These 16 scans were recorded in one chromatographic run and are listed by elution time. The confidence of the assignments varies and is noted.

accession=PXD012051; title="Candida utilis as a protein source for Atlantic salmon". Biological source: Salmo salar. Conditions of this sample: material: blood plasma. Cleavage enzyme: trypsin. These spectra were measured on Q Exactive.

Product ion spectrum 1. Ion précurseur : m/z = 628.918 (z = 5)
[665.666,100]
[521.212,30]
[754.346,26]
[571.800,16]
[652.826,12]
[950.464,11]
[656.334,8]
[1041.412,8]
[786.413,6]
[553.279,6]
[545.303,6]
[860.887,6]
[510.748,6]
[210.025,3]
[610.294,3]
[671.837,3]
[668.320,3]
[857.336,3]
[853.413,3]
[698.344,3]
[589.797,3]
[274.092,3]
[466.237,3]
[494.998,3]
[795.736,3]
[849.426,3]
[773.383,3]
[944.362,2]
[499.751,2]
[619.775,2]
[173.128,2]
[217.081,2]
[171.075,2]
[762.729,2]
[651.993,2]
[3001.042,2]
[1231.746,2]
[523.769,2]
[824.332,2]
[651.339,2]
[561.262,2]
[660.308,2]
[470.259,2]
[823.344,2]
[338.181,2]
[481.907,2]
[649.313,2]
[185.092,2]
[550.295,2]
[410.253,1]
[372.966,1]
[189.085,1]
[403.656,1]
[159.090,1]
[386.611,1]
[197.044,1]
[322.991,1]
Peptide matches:
* GHRPLSRGSETYTPARNNPPPVSGGSQYR with an M+2 precursor, 0.50
* GHRPLSRGSETYTPARN(deam)NPPPVSGGSQYR with an M+1 precursor, 0.20
* GHRPLSRGSETYTPARNN(deam)PPPVSGGSQYR with an M+1 precursor, 0.20
Protein: Fibrinogen beta chain (LOC106578170, A0A1S3NAJ7)
Location: 39-67
Peaks accounted for (top candidate): 338.181 (y(2)); 466.237 (y(3)); 553.279 (y(4)); 610.294 (y(5)); 754.346 (y(7)); 853.413 (y(8)); 950.464 (y(9)); 589.797 (b(11)(2+)); 665.666 (b(18)(3+)); 762.729 (b(21)(3+)); 795.736 (b(22)(3+)); 649.313 (y(6)-H2O); 189.085 (internal SE-CO); 217.081 (internal SE)

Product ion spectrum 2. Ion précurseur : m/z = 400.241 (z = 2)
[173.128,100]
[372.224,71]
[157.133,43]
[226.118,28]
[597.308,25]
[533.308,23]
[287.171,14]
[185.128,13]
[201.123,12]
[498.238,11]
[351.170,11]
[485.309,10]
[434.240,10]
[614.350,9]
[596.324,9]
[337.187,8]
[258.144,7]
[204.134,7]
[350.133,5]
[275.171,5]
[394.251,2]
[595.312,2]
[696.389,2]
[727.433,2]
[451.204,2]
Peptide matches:
* ALEIPQK with an M+1 precursor, 0.99
Explained intensity: 37%
Backbone bonds with an ion: 5 of 6
Peaks accounted for: 275.171 (y(2)); 372.224 (y(3)); 485.309 (y(4)); 614.350 (y(5)); 727.433 (y(6)); 185.128 (b(2)); 258.144 (y(2)-NH3); 157.133 (a(2))

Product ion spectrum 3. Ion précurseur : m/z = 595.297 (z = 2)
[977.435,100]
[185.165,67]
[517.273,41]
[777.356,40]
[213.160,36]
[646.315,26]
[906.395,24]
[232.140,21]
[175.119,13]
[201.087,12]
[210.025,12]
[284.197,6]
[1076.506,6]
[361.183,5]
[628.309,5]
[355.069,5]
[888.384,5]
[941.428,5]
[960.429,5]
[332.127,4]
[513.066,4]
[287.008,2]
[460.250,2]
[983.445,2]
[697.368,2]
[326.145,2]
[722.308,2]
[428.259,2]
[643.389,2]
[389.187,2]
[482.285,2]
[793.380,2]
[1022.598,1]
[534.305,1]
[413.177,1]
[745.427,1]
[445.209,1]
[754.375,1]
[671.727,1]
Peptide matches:
* LVAEMEGVEGR, 0.99
Explained intensity: 88%
Backbone bonds with an ion: 10 of 10
Protein: Complement C4 (LOC106573398, A0ABM3EVL7)
Location: 103-113
Peaks accounted for: 175.119 (y(1)); 232.140 (y(2)); 361.183 (y(3)); 460.250 (y(4)); 517.273 (y(5)); 646.315 (y(6)); 777.356 (y(7)); 906.395 (y(8)); 977.435 (y(9)); 1076.506 (y(10)); 213.160 (b(2)); 284.197 (b(3)); 628.309 (y(6)-H2O); 888.384 (y(8)-H2O); 185.165 (a(2)); 201.087 (internal AE); 332.127 (internal AEM)

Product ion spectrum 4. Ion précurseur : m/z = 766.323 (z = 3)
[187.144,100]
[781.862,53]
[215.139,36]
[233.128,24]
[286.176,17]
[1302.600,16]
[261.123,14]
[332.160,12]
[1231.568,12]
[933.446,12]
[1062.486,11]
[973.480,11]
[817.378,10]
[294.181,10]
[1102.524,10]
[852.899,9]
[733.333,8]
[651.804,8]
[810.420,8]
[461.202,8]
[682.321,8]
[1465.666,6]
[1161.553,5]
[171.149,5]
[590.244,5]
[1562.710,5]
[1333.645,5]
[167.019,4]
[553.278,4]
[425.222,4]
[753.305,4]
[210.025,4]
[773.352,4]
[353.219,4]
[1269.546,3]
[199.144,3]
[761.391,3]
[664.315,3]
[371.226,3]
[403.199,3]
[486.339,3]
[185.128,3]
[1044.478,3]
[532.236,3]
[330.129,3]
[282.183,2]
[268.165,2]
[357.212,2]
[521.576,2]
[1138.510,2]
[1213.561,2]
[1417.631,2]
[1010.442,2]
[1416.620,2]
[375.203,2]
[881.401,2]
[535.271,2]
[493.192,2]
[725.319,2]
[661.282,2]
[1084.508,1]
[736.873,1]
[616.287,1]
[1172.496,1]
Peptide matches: none found

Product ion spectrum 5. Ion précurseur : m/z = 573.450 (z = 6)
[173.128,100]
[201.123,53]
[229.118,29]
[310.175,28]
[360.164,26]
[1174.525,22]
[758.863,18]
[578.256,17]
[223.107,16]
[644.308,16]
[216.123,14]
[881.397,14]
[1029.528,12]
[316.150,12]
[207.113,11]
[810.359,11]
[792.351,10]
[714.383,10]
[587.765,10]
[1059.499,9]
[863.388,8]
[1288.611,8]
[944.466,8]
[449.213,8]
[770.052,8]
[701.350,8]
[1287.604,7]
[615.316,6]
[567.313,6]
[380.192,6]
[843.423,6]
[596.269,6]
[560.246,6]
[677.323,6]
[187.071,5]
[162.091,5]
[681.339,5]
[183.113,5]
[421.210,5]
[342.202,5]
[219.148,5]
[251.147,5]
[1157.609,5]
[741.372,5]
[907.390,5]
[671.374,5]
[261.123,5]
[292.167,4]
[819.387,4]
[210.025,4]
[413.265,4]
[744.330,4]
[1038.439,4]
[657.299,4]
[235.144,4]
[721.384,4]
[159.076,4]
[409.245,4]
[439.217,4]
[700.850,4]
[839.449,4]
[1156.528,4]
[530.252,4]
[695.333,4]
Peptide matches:
* ELHSEVDAVFSYENHLYMIKDDKVYVYK with an M+1 precursor, 0.85
* anything else, 0.15
Explained intensity: 26%
Backbone bonds with an ion: 12 of 27
Protein: Hemopexin (hpxa, A0A1S3PQV6)
Location: 304-331
Peaks accounted for: 310.175 (y(2)); 409.245 (y(3)); 671.374 (y(5)); 1029.528 (y(8)); 1157.609 (y(9)); 839.449 (y(13)(2+)); 770.052 (y(18)(3+)); 380.192 (b(3)); 596.269 (b(5)); 695.333 (b(6)); 810.359 (b(7)); 881.397 (b(8)); 292.167 (y(2)-H2O); 449.213 (b(4)-H2O); 578.256 (b(5)-H2O); 677.323 (b(6)-H2O); 792.351 (b(7)-H2O); 863.388 (b(8)-H2O); 316.150 (internal SEV)

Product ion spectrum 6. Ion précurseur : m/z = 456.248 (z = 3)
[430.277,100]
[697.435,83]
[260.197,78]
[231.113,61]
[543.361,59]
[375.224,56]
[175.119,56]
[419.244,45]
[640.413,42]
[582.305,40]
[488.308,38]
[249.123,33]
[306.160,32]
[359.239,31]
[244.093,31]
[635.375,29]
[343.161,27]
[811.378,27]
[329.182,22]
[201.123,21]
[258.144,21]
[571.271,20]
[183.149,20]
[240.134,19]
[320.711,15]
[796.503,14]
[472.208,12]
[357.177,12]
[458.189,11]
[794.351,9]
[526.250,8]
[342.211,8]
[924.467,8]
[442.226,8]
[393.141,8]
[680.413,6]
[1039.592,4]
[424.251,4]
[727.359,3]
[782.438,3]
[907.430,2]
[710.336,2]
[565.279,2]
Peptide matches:
* ASVALINDYIMR with an M+1 precursor, 0.99
Explained intensity: 28%
Backbone bonds with an ion: 8 of 11
Protein: Protein Z-dependent protease inhibitor (serpina10b, A0A1S3SPJ9)
Location: 158-169
Peaks accounted for: 175.119 (y(1)); 306.160 (y(2)); 419.244 (y(3)); 582.305 (y(4)); 811.378 (y(6)); 924.467 (y(7)); 258.144 (b(3)); 329.182 (b(4)); 565.279 (y(4)-NH3); 794.351 (y(6)-NH3); 907.430 (y(7)-NH3); 240.134 (b(3)-H2O); 424.251 (b(5)-H2O); 343.161 (internal IND); 393.141 (internal NDY)

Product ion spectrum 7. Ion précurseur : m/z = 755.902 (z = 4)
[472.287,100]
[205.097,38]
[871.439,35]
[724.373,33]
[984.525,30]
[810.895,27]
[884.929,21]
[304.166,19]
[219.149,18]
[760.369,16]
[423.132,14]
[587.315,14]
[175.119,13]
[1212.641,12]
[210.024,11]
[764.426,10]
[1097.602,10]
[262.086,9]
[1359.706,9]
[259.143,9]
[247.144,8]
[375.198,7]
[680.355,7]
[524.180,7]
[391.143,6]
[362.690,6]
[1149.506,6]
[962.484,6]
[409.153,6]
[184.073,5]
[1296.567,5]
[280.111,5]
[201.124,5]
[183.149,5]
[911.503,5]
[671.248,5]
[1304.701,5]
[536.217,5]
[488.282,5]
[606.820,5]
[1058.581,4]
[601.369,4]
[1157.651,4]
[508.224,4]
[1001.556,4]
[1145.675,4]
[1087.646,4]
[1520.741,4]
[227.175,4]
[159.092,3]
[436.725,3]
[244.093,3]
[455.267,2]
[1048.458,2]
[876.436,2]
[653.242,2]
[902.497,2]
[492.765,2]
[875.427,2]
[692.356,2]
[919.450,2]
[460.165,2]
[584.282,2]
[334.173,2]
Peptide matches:
* VFSMARPLVGVSEQDVC(cam)GPLLYLLNNK with an M+1 precursor, 0.98
Explained intensity: 18%
Backbone bonds with an ion: 13 of 26
Protein: Venom factor isoform X1 (LOC106592053, A0ABM3DZ83)
Location: 1187-1213
Peaks accounted for: 375.198 (y(3)); 488.282 (y(4)); 601.369 (y(5)); 764.426 (y(6)); 1087.646 (y(9)); 1304.701 (y(11)); 247.144 (b(2)); 334.173 (b(3)); 692.356 (b(6)); 902.497 (b(8)); 1001.556 (b(9)); 1058.581 (b(10)); 1157.651 (b(11)); 984.525 (b(9)-NH3); 492.765 (b(9)-NH3(2+)); 219.149 (a(2))

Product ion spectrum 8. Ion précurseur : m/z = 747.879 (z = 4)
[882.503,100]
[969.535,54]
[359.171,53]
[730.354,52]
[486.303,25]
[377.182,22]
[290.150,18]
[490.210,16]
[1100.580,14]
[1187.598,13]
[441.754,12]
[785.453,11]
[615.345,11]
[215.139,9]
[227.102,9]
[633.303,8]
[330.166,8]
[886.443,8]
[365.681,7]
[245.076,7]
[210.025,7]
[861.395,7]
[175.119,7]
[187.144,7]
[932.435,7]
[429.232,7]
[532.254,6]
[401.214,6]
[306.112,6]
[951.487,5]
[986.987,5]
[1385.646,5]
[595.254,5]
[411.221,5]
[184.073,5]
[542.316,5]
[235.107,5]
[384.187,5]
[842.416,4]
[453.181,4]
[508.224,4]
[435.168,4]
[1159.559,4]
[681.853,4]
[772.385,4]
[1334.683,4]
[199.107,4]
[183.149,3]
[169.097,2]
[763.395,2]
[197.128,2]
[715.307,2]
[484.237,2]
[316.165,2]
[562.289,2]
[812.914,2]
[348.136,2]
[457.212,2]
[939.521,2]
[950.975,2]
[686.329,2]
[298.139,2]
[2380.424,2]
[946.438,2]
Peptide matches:
* ITLDVPMVETLKDNM(ox)PELAMPTMPER with an M+1 precursor, 0.45
* ITLDVPM(ox)VETLKDNMPELAMPTMPER with an M+1 precursor, 0.35
* anything else, 0.20
Protein: Apolipoprotein B-100 (LOC106571178, A0A1S3M854)
Location: 1230-1255
Peaks accounted for (top candidate): 175.119 (y(1)); 401.214 (y(3)); 532.254 (y(4)); 633.303 (y(5)); 730.354 (y(6)); 365.681 (y(6)(2+)); 861.395 (y(7)); 932.435 (y(8)); 215.139 (b(2)); 542.316 (b(5)); 384.187 (y(3)-NH3); 197.128 (b(2)-H2O); 187.144 (a(2)); 330.166 (internal TLD); 411.221 (internal PELA); 429.232 (internal TLDV); 457.212 (internal PMVE)

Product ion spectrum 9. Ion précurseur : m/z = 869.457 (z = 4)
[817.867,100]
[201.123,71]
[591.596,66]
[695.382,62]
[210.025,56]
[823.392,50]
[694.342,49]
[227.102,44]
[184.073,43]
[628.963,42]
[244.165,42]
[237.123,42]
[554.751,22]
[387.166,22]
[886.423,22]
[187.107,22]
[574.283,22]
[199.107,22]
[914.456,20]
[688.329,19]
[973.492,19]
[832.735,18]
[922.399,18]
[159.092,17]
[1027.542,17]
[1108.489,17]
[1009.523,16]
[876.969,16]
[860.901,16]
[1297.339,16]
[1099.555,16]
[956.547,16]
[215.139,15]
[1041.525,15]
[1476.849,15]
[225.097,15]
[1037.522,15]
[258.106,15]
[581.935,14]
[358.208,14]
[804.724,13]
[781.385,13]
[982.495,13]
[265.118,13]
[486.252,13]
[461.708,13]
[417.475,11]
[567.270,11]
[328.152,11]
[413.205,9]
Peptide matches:
* HSSTDRTHWPVSENHLLTLEATAYALLALVK with an M+1 precursor, 0.25
* anything else, 0.75
Peaks accounted for: 1476.849 (y(14)); 225.097 (b(2)); 922.399 (b(8)); 461.708 (b(8)(2+)); 1108.489 (b(9)); 554.751 (b(9)(2+)); 817.867 (b(14)(2+)); 628.963 (b(16)(3+)); 804.724 (b(21)(3+)); 159.092 (imm(W))

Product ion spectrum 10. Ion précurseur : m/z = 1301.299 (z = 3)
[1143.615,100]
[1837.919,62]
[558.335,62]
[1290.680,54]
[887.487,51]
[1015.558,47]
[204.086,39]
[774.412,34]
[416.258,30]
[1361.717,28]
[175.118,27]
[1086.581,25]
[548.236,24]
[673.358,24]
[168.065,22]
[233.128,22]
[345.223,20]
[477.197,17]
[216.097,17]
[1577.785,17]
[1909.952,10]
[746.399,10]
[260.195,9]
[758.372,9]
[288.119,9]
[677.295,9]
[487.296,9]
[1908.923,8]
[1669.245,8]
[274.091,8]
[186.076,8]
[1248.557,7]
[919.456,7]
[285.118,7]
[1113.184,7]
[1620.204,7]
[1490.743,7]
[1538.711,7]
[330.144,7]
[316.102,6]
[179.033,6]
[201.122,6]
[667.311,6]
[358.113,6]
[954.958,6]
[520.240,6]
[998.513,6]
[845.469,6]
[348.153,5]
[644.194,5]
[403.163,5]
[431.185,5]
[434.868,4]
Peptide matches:
* SQSLDNLQQYAQTTSQSLAPYSEAFGAQLTDAAAAVR, 0.99
Explained intensity: 76%
Backbone bonds with an ion: 19 of 36
Protein: Apolipoprotein A-I (APOA1, B5XBH3)
Location: 67-103
Peaks accounted for: 175.118 (y(1)); 345.223 (y(3)); 416.258 (y(4)); 487.296 (y(5)); 558.335 (y(6)); 673.358 (y(7)); 774.412 (y(8)); 887.487 (y(9)); 1015.558 (y(10)); 1086.581 (y(11)); 1143.615 (y(12)); 1290.680 (y(13)); 1361.717 (y(14)); 1490.743 (y(15)); 1577.785 (y(16)); 1837.919 (y(18)); 919.456 (y(18)(2+)); 1908.923 (y(19)); 954.958 (y(19)(2+)); 216.097 (b(2)); 758.372 (b(7)); 998.513 (y(10)-NH3); 285.118 (b(3)-H2O); 201.122 (internal SL); 288.119 (internal SEA); 330.144 (internal PYS-H2O); 348.153 (internal PYS); 477.197 (internal PYSE); 548.236 (internal PYSEA)

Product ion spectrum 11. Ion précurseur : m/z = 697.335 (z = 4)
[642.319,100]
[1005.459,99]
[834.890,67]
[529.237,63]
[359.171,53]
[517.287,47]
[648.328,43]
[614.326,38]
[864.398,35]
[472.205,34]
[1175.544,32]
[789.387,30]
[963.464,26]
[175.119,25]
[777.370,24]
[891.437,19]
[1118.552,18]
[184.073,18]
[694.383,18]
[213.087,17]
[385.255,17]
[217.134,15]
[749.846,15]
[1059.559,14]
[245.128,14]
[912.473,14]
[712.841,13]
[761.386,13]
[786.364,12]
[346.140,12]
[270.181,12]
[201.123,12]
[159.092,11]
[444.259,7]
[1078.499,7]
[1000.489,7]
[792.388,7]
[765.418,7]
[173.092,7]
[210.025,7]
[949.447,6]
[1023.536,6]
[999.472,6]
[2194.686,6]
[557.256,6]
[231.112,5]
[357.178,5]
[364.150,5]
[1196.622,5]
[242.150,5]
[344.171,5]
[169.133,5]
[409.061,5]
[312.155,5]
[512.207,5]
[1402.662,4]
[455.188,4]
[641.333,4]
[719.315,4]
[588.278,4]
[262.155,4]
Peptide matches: no reliable match

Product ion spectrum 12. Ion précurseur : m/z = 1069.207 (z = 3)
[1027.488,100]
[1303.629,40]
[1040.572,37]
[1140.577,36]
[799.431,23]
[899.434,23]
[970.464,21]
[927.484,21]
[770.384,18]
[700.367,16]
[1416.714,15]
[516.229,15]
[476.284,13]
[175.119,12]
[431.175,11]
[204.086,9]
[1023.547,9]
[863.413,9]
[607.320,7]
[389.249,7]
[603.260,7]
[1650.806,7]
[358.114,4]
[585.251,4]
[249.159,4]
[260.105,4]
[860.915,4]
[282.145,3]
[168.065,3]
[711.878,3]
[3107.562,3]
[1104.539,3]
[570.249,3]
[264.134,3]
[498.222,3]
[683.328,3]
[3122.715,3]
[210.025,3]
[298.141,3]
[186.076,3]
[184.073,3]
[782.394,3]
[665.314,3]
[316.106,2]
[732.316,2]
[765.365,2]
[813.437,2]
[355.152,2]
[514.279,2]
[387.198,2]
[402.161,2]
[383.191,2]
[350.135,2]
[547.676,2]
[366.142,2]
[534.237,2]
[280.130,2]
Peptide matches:
* DSAQK(cam)LVQLPTTTDSFLYLGAEYMSTIR, 0.75
* anything else, 0.25
Peaks accounted for: 175.119 (y(1)); 389.249 (y(3)); 476.284 (y(4)); 607.320 (y(5)); 770.384 (y(6)); 899.434 (y(7)); 970.464 (y(8)); 1027.488 (y(9)); 1140.577 (y(10)); 1303.629 (y(11)); 1416.714 (y(12)); 782.394 (y(13)(2+)); 1650.806 (y(14)); 402.161 (b(4)); 700.367 (b(6)); 799.431 (b(7)); 927.484 (b(8)); 1040.572 (b(9)); 570.249 (b(5)-NH3); 683.328 (b(6)-NH3); 1023.547 (b(9)-NH3); 711.878 (b(13)-H2O(2+)); 350.135 (internal DSF); 516.229 (internal PTTTD); 603.260 (internal PTTTDS)

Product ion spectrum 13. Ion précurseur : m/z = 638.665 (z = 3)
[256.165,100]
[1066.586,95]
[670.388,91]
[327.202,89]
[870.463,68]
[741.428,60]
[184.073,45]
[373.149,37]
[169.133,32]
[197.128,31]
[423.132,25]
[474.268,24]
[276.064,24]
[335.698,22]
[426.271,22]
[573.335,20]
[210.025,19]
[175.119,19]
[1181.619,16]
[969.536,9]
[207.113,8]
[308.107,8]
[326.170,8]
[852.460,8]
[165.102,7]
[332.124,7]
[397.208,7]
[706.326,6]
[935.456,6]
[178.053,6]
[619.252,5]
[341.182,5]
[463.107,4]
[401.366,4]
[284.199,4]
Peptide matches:
* (carb)-VLAVFC(cam)DPVEAPVVAER, 0.85
* anything else, 0.15
Explained intensity: 83%
Backbone bonds with an ion: 12 of 16
Protein: Kininogen (LOC106584303, A0A1S3PBB7)
Location: 128-144
Peaks accounted for: 175.119 (y(1)); 474.268 (y(4)); 670.388 (y(6)); 335.698 (y(6)(2+)); 741.428 (y(7)); 870.463 (y(8)); 969.536 (y(9)); 1066.586 (y(10)); 1181.619 (y(11)); 256.165 (b(2)); 327.202 (b(3)); 426.271 (b(4)); 573.335 (b(5)); 852.460 (y(8)-H2O); 169.133 (internal PV-CO); 197.128 (internal PV); 276.064 (internal C(cam)D); 284.199 (internal LAV); 308.107 (internal FC(cam)); 326.170 (internal PVE); 397.208 (internal PVEA); 423.132 (internal FC(cam)D)

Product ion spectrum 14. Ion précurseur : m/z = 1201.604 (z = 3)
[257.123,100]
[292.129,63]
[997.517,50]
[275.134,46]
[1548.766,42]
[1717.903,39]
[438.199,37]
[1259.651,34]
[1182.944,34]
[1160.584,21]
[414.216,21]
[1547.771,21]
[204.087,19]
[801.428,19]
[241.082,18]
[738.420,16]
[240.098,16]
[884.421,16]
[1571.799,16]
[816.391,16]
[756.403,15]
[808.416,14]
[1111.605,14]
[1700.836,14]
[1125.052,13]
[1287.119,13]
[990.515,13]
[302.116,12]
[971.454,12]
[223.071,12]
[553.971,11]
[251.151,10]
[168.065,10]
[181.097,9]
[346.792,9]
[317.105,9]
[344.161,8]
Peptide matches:
* EKATNVLSDTTVAAM(ox)TYAGILQDQVYHILYQQ with an M+2 precursor, 0.90
Explained intensity: 54%
Backbone bonds with an ion: 8 of 31
Protein: Apolipoprotein C-II (LOC106605686, A0A1S3RXS9)
Location: 150-181
Peaks accounted for: 275.134 (y(2)); 438.199 (y(3)); 801.428 (y(6)); 1547.771 (y(12)); 1717.903 (y(14)); 1160.584 (b(11)); 1259.651 (b(12)); 1548.766 (b(15)); 257.123 (y(2)-H2O); 738.420 (b(7)-H2O); 292.129 (internal YAG); 414.216 (internal YHI)

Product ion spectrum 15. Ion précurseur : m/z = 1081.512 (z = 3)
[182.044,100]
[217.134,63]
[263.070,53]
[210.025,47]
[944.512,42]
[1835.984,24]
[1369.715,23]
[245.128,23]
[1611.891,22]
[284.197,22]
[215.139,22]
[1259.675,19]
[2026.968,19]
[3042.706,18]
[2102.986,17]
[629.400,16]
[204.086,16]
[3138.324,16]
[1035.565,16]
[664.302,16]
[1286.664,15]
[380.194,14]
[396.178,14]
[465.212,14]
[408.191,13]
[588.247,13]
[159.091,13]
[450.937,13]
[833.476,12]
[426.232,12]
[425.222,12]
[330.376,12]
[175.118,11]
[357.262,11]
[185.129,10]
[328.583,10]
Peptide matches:
* DM(ox)PFYGGLC(cam)AFMHSGPVVAMIWEGLNVVK with an M+1 precursor, 0.90
Explained intensity: 29%
Backbone bonds with an ion: 7 of 28
Protein: Nucleoside diphosphate kinase (NDKA, B5XCJ8)
Location: 57-85
Peaks accounted for: 629.400 (y(6)); 944.512 (y(8)); 1259.675 (y(11)); 1611.891 (y(15)); 1835.984 (y(17)); 1286.664 (y(24)(2+)); 263.070 (b(2)); 408.191 (internal PFY); 465.212 (internal PFYG); 159.091 (imm(W))

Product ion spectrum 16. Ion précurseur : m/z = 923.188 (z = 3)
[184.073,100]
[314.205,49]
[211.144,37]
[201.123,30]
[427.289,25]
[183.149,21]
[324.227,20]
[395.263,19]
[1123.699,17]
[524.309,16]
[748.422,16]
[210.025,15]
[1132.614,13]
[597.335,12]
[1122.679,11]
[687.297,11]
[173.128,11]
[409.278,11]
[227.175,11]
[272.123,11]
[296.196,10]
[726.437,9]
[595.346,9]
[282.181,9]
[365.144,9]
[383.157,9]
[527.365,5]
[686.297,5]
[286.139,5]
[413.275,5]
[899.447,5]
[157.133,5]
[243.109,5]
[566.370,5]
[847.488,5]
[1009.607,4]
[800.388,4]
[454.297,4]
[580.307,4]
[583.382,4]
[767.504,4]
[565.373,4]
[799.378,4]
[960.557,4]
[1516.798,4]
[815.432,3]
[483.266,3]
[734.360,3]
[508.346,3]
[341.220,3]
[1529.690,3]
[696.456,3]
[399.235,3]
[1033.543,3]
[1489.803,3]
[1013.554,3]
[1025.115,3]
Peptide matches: unidentified